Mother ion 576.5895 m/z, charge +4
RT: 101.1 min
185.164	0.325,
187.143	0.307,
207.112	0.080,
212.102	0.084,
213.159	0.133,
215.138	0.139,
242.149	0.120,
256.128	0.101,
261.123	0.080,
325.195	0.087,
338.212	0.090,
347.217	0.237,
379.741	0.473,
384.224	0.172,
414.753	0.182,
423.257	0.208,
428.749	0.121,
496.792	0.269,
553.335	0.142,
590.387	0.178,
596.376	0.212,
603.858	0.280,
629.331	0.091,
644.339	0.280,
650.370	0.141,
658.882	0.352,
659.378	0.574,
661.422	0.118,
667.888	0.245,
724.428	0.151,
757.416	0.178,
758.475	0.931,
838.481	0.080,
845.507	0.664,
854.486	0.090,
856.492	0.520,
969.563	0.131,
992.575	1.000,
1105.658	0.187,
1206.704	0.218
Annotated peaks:
| m/z | ion |
|---|---|
| 185.164 | a(2) |
| 187.143 | int. TI-28 |
| 213.159 | b(2) |
| 215.138 | int. TI |
| 242.149 | int. IQ |
| 256.128 | int. PGT |
| 261.123 | int. PY |
| 338.212 | b(7)-18^2 |
| 347.217 | b(7)^2 |
| 379.741 | y(7)^2 |
| 384.224 | int. KPGT |
| 423.257 | y(8)^2 |
| 428.749 | b(8)^2 |
| 496.792 | y(9)^2 |
| 553.335 | y(10)^2 |
| 590.387 | y(5) |
| 596.376 | b(6) |
| 603.858 | y(11)^2 |
| 629.331 | int. PGTPYI |
| 658.882 | y(12)-18^2 |
| 659.378 | y(12)-17^2 |
| 661.422 | y(6) |
| 667.888 | y(12)^2 |
| 724.428 | y(13)^2 |
| 758.475 | y(7) |
| 838.481 | b(8)-18 |
| 845.507 | y(8) |
| 854.486 | y(15)^2 |
| 856.492 | b(8) |
| 992.575 | y(9) |
| 1105.658 | y(10) |
| 1206.704 | y(11) |
Candidate: LVKPGTPYIQTIFSPATTLKK, probability 0.99
Theoretical neutral mass: 2302.3301 Da
Precursor error: -0.5 ppm
Bonds covered: 12 of 20
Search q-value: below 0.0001
Observed mass: 2302.329 Da

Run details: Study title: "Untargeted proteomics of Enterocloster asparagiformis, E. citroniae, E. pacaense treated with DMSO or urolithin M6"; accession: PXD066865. Recorded for this sample: material: cell lysate; treatment: vehicle (DMSO); time: 4 h. Proteolytic enzyme: trypsin. The instrument was Orbitrap Fusion.